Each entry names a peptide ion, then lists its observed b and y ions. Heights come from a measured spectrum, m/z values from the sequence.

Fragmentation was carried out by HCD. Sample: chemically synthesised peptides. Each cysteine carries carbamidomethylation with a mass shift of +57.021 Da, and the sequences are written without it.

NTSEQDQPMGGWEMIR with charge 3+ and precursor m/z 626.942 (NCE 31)
175.119[0.540] = y1
216.098[0.344] = b2
288.203[0.092] = y2
303.130[0.034] = b3
367.686[0.013] = y5++
419.243[0.245] = y3
432.173[0.108] = b4
538.754[0.136] = y9++
548.286[0.317] = y4
560.231[0.088] = b5
660.297[0.018] = y11++
675.258[0.131] = b6
734.365[0.092] = y5
791.387[0.201] = y6
803.317[0.241] = b7
848.408[1.000] = y7
979.449[0.314] = y8
1076.502[0.463] = y9
1319.587[0.006] = y11

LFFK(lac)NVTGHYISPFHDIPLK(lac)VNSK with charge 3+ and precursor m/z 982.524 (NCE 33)
147.113[0.209] = y1
234.145[0.137] = y2
261.160[0.479] = b2
348.188[0.346] = y3
408.228[0.105] = b3
447.256[0.218] = y4
611.843[0.132] = y10++
647.372[0.156] = y5
733.904[0.065] = y12++
777.420[0.116] = y13++
857.509[1.000] = y7
915.493[0.049] = y15++
970.593[0.234] = y8
988.489[0.165] = b16++
1012.534[0.095] = y17++
1063.057[0.176] = y18++
1085.620[0.241] = y9
1112.592[0.061] = y19++
1116.584[0.050] = b9
1169.613[0.191] = y20++
1222.679[0.149] = y10
1269.671[0.115] = y21++
1279.647[0.110] = b10
1299.691[0.105] = b21++
1392.731[0.102] = b11
1466.800[0.133] = y12
1479.763[0.083] = b12
1553.832[0.148] = y13

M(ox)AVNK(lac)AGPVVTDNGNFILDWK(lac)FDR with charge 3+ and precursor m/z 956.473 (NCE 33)
175.119[0.542] = y1
219.080[0.200] = b2
290.146[0.109] = y2
318.148[0.235] = b3
429.213[0.071] = b8++
432.191[0.119] = b4
437.214[0.286] = y3
478.747[0.031] = b9++
632.307[0.235] = b5
637.330[0.266] = y4
703.344[0.214] = b6
760.366[0.217] = b7
823.410[0.921] = y5
938.437[0.666] = y6
956.465[0.208] = y15++
956.487[0.208] = b9
1051.521[1.000] = y7
1054.526[0.035] = y17++
1055.555[0.106] = b10
1156.603[0.033] = b11
1164.605[0.553] = y8
1311.673[0.245] = y9
1425.716[0.051] = y10
1482.738[0.101] = y11
1596.781[0.086] = y12
1812.855[0.048] = y14

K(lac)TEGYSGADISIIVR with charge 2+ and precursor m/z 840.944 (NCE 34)
175.119[0.819] = y1
302.171[0.246] = b2
387.271[0.128] = y3
431.214[0.196] = b3
500.355[0.075] = y4
587.388[0.153] = y5
700.472[0.371] = y6
815.499[0.138] = y7
886.536[0.109] = y8
943.557[0.514] = y9
1030.589[1.000] = y10
1193.652[0.261] = y11
1250.674[0.800] = y12
1379.717[0.534] = y13
1480.764[0.266] = y14

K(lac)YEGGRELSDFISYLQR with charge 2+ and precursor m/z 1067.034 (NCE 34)
175.119[0.648] = y1
303.178[0.089] = y2
364.187[0.106] = b2
416.262[0.069] = y3
493.229[0.142] = b3
503.254[0.115] = b8++
579.325[0.059] = y4
604.283[0.097] = b10++
666.357[0.203] = y5
677.817[0.112] = b11++
779.441[0.087] = y6
820.923[0.489] = y14++
892.416[0.068] = b7
926.509[1.000] = y7
1041.536[0.141] = y8
1092.532[0.052] = b9
1128.568[0.213] = y9
1207.559[0.948] = b10
1241.652[0.183] = y10
1354.627[0.131] = b11
1370.695[0.263] = y11
1467.711[0.114] = b12
1554.743[0.153] = b13
1717.807[0.095] = b14
1830.891[0.074] = b15
1958.949[0.148] = b16

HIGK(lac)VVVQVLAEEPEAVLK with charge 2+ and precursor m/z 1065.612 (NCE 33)
147.113[0.447] = y1
251.150[0.679] = b2
260.197[0.413] = y2
359.265[0.246] = y3
430.302[0.254] = y4
508.288[0.448] = b4
516.814[0.275] = b9++
573.356[0.259] = b10++
607.356[0.596] = b5
608.874[0.276] = b11++
656.398[1.000] = y6
706.425[0.590] = b6
785.440[0.138] = y7
805.493[0.397] = b7
914.483[0.192] = y8
933.552[0.474] = b8
985.520[0.353] = y9
1032.620[0.767] = b9
1098.604[0.305] = y10
1145.704[0.346] = b10
1197.672[0.146] = y11
1216.741[0.214] = b11
1325.731[0.291] = y12
1345.784[0.242] = b12
1424.800[0.371] = y13
1474.826[0.623] = b13
1523.868[0.250] = y14
1622.936[0.143] = y15
1880.074[0.405] = y17

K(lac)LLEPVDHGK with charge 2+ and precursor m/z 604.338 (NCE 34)
147.113[0.121] = y1
204.134[0.146] = y2
314.207[0.604] = b2
326.674[0.029] = y6++
341.193[0.413] = y3
427.292[0.380] = b3
456.220[0.189] = y4
555.289[0.049] = y5
556.334[0.077] = b4
652.341[1.000] = y6
781.384[0.222] = y7
894.468[0.865] = y8
1004.541[0.022] = b8
1007.552[0.280] = y9